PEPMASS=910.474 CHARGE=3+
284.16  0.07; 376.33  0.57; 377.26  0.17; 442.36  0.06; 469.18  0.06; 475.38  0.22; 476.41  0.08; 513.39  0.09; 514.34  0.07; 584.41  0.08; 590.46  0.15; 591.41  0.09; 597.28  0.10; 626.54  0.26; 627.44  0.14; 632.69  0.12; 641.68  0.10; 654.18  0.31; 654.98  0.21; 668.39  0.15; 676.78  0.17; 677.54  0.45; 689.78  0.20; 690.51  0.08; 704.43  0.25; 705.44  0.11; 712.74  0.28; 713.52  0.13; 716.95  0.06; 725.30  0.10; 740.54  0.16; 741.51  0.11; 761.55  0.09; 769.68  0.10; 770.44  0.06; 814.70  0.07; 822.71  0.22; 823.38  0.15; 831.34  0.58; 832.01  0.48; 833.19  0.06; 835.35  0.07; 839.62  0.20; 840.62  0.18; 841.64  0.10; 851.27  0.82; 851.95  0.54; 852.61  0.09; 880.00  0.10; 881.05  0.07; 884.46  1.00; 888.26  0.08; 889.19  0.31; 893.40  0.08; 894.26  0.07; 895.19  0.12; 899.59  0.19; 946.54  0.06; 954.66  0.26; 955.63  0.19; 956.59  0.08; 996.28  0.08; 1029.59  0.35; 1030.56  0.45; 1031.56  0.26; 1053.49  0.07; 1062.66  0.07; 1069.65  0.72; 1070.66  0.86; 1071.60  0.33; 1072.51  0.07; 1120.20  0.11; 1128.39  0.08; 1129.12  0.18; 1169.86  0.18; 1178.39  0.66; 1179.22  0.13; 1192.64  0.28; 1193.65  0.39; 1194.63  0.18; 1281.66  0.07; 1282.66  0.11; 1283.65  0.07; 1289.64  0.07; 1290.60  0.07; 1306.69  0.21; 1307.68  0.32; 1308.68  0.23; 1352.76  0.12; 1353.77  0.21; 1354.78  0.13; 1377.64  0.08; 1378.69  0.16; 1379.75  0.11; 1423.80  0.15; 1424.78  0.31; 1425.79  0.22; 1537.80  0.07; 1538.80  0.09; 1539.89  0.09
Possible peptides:
* (tmt)-VIAINVDDPDAANYN(-nh3)DINDVK(tmt) (prob. 0.75)
* other (prob. 0.25)
Ions assigned: 376.33: y1, 475.38: y2, 590.46: y3, 704.43: y4, 1029.59: y7, 1192.64: y8, 1306.69: y9, 1377.64: y10, 831.34: y13^2, 442.36: b2, 513.39: b3, 626.54: b4, 740.54: b5, 839.62: b6, 954.66: b7, 1069.65: b8, 1281.66: b10, 641.68: b10^2, 1352.76: b11, 1423.80: b12, 712.74: b12^2, 1537.80: b13, 769.68: b13^2, 851.27: b14^2, 899.59: b15^2, 1070.66: b18^2, 1289.64: y9-NH3, 377.26: y1+i, 476.41: y2+i, 627.44: b4+i, 705.44: y4+i, 955.63: b7+i, 1290.60: y9-NH3+i

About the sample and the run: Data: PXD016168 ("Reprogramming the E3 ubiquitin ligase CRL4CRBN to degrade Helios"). The sample was taken from Homo sapiens. Recorded for this sample: run type: fraction series; strain: Jurkat; material: cells; health: T-cell acute lymphoblastic leukemia cell line; time: 4 hours; tmt channels: vehicle (DMSO) x3, ALV1 1 µM, ALV2 1 µM; fraction: 7. The proteins underwent trypsin digestion. Acquisition details: instrument Orbitrap Fusion Lumos, fragmentation CID. MS2 resolution: low (0.5 m/z tolerance).